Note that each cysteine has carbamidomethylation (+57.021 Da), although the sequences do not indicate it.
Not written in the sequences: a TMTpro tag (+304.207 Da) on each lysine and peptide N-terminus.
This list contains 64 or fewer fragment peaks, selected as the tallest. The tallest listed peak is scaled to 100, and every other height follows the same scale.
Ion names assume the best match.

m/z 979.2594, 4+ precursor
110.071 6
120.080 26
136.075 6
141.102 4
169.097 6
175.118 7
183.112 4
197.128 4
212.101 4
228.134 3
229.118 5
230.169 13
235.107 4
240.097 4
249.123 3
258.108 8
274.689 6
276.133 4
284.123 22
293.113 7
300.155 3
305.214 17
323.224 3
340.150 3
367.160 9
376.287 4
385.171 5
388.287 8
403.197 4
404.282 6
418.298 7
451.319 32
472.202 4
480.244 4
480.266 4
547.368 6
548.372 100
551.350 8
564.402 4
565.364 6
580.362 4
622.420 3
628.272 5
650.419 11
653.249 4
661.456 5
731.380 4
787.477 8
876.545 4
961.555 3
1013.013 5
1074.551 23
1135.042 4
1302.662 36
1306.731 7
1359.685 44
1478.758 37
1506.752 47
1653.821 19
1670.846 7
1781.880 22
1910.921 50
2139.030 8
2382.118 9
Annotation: y(1) +K (451.32) | y(2) +P (548.37) | y(2)^2+ (274.69) | y(3) +L (661.46) | y(6) +GGT (876.55) | y(10) (1306.73) | b(1) +V (404.28) | b(2) +F (551.35) | b(3) +V (650.42) | b(4) +H (787.48) | b(6)^2+ +GD (480.27) | b(7) +D (1074.55) | b(9) +LD (1302.66) | b(10) +G (1359.69) | b(11) +F (1506.75) | b(12) +F (1653.82) | b(13) +Q (1781.88) | b(14) +E (1910.92) | b(16) +ID (2139.03) | b(18) +EN (2382.12) | a(1) (376.29) | a(3) (622.42) | a(11) (1478.76) | internal PA-CO (141.10) | internal PA (169.10) | internal NI (228.13) | internal DL (229.12) | internal QE-H2O (240.10) | internal QE (258.11) | internal FQ (276.13) | internal PAD (284.12) | internal IDEN (472.20) | immonium H (110.07) | immonium F (120.08) | cleaved tag (305.21)
Match: VFVHGDDLDGFFQEIDENILPADFGGTLPK (prob. 99%)
Explained intensity: 80% | Bonds covered: 19 of 29 | Protein match: Retinaldehyde-binding protein 1 (Rlbp1, Q9Z275) | Protein's organism: Mus musculus | Measured neutral mass: 3913.008 Da | Order taken from the database: G5-D6, L8-D9, I15-D16, E17-N18, P21-F24, G25-T27

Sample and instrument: The specimen is from Mus musculus. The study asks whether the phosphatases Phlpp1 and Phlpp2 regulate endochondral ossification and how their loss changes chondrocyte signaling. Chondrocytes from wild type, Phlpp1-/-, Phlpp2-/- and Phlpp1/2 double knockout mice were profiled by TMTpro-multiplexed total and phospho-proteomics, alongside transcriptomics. Enzyme used for proteolysis: trypsin. The measurements were made on Orbitrap Fusion Lumos.